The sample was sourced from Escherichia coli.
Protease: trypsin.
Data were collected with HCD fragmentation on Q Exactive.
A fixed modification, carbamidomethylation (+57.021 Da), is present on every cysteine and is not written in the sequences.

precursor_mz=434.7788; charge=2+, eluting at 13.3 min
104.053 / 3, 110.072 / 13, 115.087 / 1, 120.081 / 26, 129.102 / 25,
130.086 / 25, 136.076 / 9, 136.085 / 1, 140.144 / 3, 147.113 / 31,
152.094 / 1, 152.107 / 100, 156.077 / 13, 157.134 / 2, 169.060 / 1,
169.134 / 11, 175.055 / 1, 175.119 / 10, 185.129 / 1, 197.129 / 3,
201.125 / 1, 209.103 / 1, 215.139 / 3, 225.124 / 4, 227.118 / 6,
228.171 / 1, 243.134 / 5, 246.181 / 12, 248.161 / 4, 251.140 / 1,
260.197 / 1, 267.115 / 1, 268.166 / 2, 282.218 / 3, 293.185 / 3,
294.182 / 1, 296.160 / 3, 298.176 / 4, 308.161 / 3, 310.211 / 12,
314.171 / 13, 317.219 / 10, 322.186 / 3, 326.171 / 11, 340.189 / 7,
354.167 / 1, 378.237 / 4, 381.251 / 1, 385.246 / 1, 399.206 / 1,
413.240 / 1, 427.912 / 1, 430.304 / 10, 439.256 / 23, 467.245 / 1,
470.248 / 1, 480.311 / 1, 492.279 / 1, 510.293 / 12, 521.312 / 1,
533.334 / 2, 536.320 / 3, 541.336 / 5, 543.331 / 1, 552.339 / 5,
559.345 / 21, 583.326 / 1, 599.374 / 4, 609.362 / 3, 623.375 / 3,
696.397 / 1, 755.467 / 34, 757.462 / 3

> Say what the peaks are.
129.10: y1-H2O, 130.09: y1-NH3, 147.11: y1, 228.17: y2-H2O, 246.18: y2, 282.22: a2, 293.19: b2-NH3, 296.16: int(ELA-H2O), 310.21: b2, 314.17: int(ELA), 317.22: y3, 378.24: y6^2+, 413.24: int(ELAV), 430.30: y4, 439.26: b3, 510.29: int(K[Crotonyl]ELA), 541.34: y5-H2O, 552.34: b4, 559.35: y5, 623.38: b5, 755.47: y6

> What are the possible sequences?
IK[Crotonyl]ELAVK [99%]

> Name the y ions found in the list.
y1, y2, y3, y4, y5 and y6.

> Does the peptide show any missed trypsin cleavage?
No, none.

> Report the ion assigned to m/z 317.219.
You are looking at y3 at m/z 317.219, which corresponds to the last 3 residues (AVK), charge 1+.